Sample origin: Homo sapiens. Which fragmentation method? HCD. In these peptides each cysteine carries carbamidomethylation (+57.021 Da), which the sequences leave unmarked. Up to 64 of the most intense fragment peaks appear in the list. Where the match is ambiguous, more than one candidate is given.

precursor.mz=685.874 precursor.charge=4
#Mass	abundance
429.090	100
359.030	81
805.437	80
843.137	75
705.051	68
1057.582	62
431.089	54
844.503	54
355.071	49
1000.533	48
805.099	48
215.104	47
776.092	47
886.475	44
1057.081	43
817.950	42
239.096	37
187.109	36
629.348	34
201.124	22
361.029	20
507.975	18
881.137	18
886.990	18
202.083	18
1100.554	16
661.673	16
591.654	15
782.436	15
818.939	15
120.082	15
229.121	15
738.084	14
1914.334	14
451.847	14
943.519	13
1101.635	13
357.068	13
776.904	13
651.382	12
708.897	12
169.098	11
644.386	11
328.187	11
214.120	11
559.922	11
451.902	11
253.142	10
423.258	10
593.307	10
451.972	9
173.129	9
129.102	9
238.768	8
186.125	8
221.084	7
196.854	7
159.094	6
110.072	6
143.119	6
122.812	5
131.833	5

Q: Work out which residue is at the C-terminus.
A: Q = glutamine.

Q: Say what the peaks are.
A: [(844.503, "y7"), (1101.635, "y10"), (651.382, "y12++"), (708.897, "y13++"), (782.436, "y14++"), (817.950, "y15++"), (886.475, "y16++"), (1000.533, "y18++"), (1057.081, "y19++"), (705.051, "y19+++"), (738.084, "y20+++"), (776.092, "y21+++"), (805.099, "y22+++"), (881.137, "y24+++"), (215.104, "b2"), (328.187, "b3"), (187.109, "a2"), (110.072, "Imm-H"), (120.082, "Imm-F"), (805.437, "y22+++ iso1"), (1057.582, "y19++ iso1")]

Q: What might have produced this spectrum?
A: VDLSNVLDLHAFDSLSGISLQKKLQ (confidence 0.90)